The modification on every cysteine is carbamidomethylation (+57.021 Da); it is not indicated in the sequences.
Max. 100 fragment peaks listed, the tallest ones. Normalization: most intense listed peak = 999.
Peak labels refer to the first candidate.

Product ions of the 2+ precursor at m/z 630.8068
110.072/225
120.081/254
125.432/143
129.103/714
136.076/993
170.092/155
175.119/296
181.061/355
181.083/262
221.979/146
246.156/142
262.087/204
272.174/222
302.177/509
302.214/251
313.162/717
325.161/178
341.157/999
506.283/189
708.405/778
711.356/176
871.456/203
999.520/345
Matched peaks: 136.076 [imm Y]; 175.119 [y1]; 246.156 [y2]; 262.087 [b2]; 708.405 [y6]; 871.456 [y7]; 999.520 [y9]
Match: NM(ox)GAYSYVLAR, 99%
Modified residues: oxidation on M2; Molecular formula: C55H85N15O17S; Theoretical neutral mass: 1259.5969 Da; Precursor mass error: +1.7 ppm; Cleavages seen: 5 of 10; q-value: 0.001; Protein's organism: Phaeodactylum tricornutum; Order not shown by the fragments: N1-M2, G3-A4, S6-L9

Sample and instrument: The sample analysed here came from Phaeodactylum tricornutum. The peptides result from digestion with trypsin. Fragmentation: HCD; instrument: Q Exactive HF.